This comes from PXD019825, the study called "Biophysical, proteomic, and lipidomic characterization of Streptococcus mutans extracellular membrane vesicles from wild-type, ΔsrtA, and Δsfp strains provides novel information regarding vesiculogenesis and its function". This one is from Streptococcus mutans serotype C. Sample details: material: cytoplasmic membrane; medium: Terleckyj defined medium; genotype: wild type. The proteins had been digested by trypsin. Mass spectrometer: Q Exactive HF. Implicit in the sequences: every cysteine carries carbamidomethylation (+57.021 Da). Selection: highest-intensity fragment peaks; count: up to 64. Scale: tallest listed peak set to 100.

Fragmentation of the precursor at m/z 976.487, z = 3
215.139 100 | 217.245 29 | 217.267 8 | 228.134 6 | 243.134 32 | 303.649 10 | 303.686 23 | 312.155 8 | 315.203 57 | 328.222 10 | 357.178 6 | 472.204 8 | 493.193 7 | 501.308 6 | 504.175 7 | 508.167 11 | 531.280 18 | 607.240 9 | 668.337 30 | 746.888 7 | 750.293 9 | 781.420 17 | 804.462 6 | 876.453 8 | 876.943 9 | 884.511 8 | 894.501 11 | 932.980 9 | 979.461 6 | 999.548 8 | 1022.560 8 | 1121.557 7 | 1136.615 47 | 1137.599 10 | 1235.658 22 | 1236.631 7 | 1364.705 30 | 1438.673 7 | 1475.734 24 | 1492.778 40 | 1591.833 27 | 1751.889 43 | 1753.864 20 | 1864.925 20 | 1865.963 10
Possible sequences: {"TILENDYDVICVQEVNQLLHSEPAK": "secure"}
Molecular formula: C127H203N33O44S | Calculated mass: 2926.4382 Da | Backbone bonds with an ion: 16 of 24 | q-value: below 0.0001 | Protein match: Endonuclease/exonuclease/phosphatase family protein (IGS65_007025, A0AAX1K1B4) | Position in protein: 27-51 | Protein's organism: Streptococcus mutans | Precursor neutral mass: 2926.439 Da
Interpreted peaks: 215.139 is b2+, 228.134 is internal-VQ, 243.134 is internal-LE, 315.203 is y3+, 328.222 is b3+, 357.178 is internal-LEN, 472.204 is internal-LEND, 493.193 is internal-DYDV, 508.167 is internal-NDYD, 531.280 is y5+, 668.337 is y6+, 746.888 is y13++, 781.420 is y7+, 876.453 is y15++, 894.501 is y8+, 932.980 is y16++, 1022.560 is y9+, 1121.557 is y19++, 1136.615 is y10+, 1235.658 is y11+, 1364.705 is y12+, 1475.734 is y13-NH3+, 1492.778 is y13+, 1591.833 is y14+, 1751.889 is y15+, 1864.925 is y16+